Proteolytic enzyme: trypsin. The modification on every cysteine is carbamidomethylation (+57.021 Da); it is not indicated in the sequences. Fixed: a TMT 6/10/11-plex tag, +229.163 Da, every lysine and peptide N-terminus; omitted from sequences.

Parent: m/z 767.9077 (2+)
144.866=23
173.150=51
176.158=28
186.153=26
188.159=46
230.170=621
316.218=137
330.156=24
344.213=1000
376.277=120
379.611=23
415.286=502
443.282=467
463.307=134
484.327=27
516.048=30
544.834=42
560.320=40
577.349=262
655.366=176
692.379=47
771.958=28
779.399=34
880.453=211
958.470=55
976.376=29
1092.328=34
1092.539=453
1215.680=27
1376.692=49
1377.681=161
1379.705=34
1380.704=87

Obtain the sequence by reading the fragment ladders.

At charge 2+, a precursor m/z of 767.9077 gives a neutral mass of 1533.801 Da.

y series, read from the C-terminus, beginning at water plus a proton (19.018):
y1 376.277: +357.259 = K(+229.16)
y2 463.307: +87.030 = S
y3 577.349: +114.042 = N
y4 692.379: +115.030 = D
y6 880.453: +188.074 = a mass that would fit G + M, or S + T
y8 1092.539: +212.086 = a mass that would fit D + P
What is left from the last y ion to MH+: 442.27 = a mass that would fit G + R, or N + V, after taking off the terminal +229.16

b fragments, read from the N-terminus, starting with one proton (1.007):
b1 344.213: +343.206 = N with the terminal +229.16
b2 443.282: +99.069 = V
b4 655.366: +212.084 = a mass that would fit D + P
b ion 958.470: +303.104 = a gap, left open
From the end of the b ladder to the whole peptide (MH+, less water): 558.33 = a gap, left open

Sequence with mass gaps: NV<gap 212.084><gap 188.074>DNSK.

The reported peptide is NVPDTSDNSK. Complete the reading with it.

- PD: calculated 212.080, observed 212.084
- TS: calculated 188.080, observed 188.074
The whole peptide comes to 1533.804 Da, against 1533.801 measured.

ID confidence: confident, 99%
Ion assignments: tag ion at 230.17 | a1 at 316.22 | b1 at 344.21 | y1 at 376.28 | a2 at 415.29 | b2 at 443.28 | y2 at 463.31 | y3-NH3 at 560.32 | y3 at 577.35 | b4 at 655.37 | y4 at 692.38 | y6 at 880.45 | b7 at 958.47 | y8 at 1092.54